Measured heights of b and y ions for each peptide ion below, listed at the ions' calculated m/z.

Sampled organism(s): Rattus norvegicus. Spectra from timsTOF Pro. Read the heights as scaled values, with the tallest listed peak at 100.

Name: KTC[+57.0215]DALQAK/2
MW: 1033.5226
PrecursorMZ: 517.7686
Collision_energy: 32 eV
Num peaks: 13
218.150 7 y2
346.208 11 y3
390.181 8 b3
459.293 11 y4
505.208 21 b4
530.330 24 y5
576.245 24 b5
645.357 28 y6
689.329 40 b6
805.387 78 y7
817.387 9 b7
888.424 29 b8
906.435 100 y8

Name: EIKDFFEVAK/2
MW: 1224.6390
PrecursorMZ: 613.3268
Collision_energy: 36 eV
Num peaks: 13
243.134 100 b2
317.218 59 y3
446.261 68 y4
486.256 35 b4
593.329 43 y5
633.324 30 b5
740.398 44 y6
780.393 27 b6
855.425 91 y7
909.435 28 b7
983.520 28 y8
1008.504 33 b8
1079.541 33 b9

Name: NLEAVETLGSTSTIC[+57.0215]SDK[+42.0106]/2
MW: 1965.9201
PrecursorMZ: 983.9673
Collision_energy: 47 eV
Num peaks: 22
189.123 29 y1
304.150 25 y2
357.177 28 b3
391.182 37 y3
428.214 36 b4
527.282 25 b5
551.213 100 y4
656.325 25 b6
664.297 17 y5
757.373 23 b7
765.345 15 y6
852.377 8 y7
870.457 14 b8
927.478 15 b9
953.424 20 y8
1014.510 13 b10
1040.456 11 y9
1097.478 21 y10
1115.558 7 b11
1210.562 12 y11
1311.610 6 y12
1440.652 15 y13

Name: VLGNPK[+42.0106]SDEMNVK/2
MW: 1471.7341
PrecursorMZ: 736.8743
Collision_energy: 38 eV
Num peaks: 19
213.160 24 b2
270.181 23 b3
360.224 13 y3
384.224 100 b4
481.277 24 b5
491.265 34 y4
620.307 16 y5
651.382 27 b6
735.334 18 y6
738.414 16 b7
822.366 38 y7
853.441 29 b8
982.484 8 b9
992.472 18 y8
1089.525 58 y9
1203.567 14 y10
1227.567 15 b11
1260.589 41 y11
1326.636 9 b12

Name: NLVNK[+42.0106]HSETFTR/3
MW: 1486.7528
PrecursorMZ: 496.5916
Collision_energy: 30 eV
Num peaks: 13
276.167 37 y2
327.203 36 b3
423.235 20 y3
439.212 33 y7++
524.265 32 y8++
524.283 26 y4
581.286 42 y9++
630.820 100 y10++
653.325 34 y5
687.362 33 y11++
740.357 45 y6
877.416 55 y7
1047.522 10 y8

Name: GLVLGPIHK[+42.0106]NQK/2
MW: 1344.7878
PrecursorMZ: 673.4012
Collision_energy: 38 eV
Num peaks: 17
270.181 46 b3
275.171 62 y2
383.265 33 b4
389.214 43 y3
440.287 33 b5
537.340 24 b6
559.320 100 y4
696.379 62 y5
787.482 45 b8
809.463 35 y6
906.516 55 y7
957.588 22 b9
963.537 76 y8
1071.631 60 b10
1076.621 47 y9
1175.690 30 y10
1199.690 36 b11

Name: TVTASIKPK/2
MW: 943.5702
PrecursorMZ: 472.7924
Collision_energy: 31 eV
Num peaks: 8
201.123 27 b2
244.166 29 y2
460.240 31 b5
485.345 29 y4
572.377 54 y5
643.414 31 y6
744.461 100 y7
843.530 12 y8

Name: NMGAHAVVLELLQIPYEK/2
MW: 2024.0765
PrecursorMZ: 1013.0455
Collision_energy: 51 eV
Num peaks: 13
536.271 36 y4
582.245 100 b6
649.356 94 y5
681.314 59 b7
780.382 34 b8
890.498 50 y7
893.466 49 b9
1022.509 51 b10
1132.625 22 y9
1135.593 47 b11
1245.709 19 y10
1443.846 8 y12
1489.820 56 b14